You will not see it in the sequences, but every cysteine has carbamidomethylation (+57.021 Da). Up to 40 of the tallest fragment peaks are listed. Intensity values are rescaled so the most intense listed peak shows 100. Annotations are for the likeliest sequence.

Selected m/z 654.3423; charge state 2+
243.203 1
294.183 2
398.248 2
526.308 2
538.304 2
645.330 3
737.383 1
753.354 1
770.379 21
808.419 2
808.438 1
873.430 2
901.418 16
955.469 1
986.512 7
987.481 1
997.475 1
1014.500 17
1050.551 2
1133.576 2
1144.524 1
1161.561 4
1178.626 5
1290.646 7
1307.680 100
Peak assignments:
mz,ion
294.183,y2
398.248,b3
526.308,b4
538.304,y4
645.330,precursor-H2O²⁺
753.354,b6-NH3
770.379,b6
901.418,b7
986.512,a8
997.475,b8-NH3
1014.500,b8
1133.576,y9-H2O
1161.561,b9
1307.680,precursor
ID: RLQQEDMIFK [0.99]
Theoretical neutral mass: 1306.6704 Da; Precursor mass error: -0.2 ppm; Explained intensity: 88%; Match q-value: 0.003; From protein: Cilia- and flagella-associated protein 91 (Cfap91, Q8BRC6); Order not shown by the fragments: R1-Q3, E5-D6

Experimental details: Sample species: Mus musculus. Proteins were subjected to digestion with trypsin.